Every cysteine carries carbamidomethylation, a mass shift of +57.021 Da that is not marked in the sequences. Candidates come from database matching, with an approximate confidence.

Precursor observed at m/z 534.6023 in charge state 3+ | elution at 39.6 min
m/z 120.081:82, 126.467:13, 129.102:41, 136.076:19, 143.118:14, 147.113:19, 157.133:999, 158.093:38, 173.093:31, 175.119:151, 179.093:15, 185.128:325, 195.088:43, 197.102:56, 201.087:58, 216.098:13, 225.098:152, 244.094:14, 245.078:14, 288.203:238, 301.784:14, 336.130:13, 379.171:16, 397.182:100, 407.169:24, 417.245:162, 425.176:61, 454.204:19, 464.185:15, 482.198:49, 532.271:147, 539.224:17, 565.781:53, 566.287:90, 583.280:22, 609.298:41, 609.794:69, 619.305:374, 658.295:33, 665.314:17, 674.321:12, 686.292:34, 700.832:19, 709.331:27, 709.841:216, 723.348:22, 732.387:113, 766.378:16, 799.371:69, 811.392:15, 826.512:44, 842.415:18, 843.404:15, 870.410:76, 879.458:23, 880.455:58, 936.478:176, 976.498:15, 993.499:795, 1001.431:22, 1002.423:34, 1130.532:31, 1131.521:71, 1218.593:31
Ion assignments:
* 175.119 = y1 +R
* 288.203 = y2 +I
* 417.245 = y3 +E
* 532.271 = y4 +D
* 619.305 = y5 +S
* 732.387 = y6 +L
* 879.458 = y7 +F
* 936.478 = y8 +G
* 993.499 = y9 +G
* 565.781 = y10 2+ +H
* 709.331 = y13 2+ +AES
* 185.128 = b2 +AL
* 609.298 = b6
* 723.348 = b8 +GG
* 870.410 = b9 +F
* 158.093 = y1-NH3
* 700.832 = y13-NH3 2+
* 157.133 = a2
* 842.415 = a9
* 173.093 = internal-AE-CO
* 195.088 = internal-HG
* 197.102 = internal-SH-CO
* 201.087 = internal-AE
* 225.098 = internal-SH
* 245.078 = internal-DE
* 425.176 = internal-AESH
* 120.081 = imm F
Call: ALAESHGGFLSDEIR, probability 99%
Modifications: none
Molecular formula: C69H108N20O24
Mass error: +0.3 ppm
From protein: Rab-GAP TBC domain-containing protein (SMACR_01716, A0A8S8ZYF8)
Protein positions: 44-58

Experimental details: The sample was obtained from Sordaria macrospora. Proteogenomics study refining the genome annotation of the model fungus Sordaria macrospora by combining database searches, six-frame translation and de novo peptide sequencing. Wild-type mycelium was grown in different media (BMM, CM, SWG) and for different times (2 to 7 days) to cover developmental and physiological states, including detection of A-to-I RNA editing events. Experimental condition: strain: R19027 (wild type); genotype: wild type; genome: PRJNA391581; material: mycelium; time: 7 days; medium: BMM liquid medium; method: trypsin digestion, pH 8. Digest: trypsin.